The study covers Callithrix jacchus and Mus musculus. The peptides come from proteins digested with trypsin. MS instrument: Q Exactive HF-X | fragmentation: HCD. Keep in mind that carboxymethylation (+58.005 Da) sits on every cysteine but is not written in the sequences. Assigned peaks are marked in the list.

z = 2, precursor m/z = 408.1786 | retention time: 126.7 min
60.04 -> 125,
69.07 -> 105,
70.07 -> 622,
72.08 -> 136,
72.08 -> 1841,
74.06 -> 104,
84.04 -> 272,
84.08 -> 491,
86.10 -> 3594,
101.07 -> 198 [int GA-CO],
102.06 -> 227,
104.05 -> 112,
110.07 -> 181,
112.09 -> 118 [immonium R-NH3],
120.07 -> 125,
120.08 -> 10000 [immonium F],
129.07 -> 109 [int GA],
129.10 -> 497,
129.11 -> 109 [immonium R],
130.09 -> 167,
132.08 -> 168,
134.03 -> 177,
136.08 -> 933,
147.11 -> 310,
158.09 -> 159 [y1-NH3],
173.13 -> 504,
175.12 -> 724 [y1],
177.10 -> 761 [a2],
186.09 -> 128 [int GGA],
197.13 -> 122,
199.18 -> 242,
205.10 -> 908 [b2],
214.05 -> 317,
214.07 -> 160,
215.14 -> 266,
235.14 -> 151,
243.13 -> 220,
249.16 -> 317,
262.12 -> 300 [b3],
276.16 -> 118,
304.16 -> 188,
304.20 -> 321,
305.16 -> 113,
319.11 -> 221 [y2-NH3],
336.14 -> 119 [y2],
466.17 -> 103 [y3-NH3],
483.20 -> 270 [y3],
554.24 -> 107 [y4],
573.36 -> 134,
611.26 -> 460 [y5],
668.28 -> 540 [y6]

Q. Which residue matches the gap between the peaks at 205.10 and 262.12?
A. Gap of 57.02 observed, consistent with residue mass 57.02 for glycine (G).

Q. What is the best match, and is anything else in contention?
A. FGGAFCR
Reliability: 99%

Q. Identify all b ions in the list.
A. b2 and b3.

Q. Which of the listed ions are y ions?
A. y1, y2, y3, y4, y5 and y6.

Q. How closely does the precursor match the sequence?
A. Compared with the calculated m/z (408.1789), the error amounts to -0.7 ppm.

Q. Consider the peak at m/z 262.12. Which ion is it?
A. The ion observed at m/z 262.12 is b3. It represents the first 3 residues (FGG), charge 1+.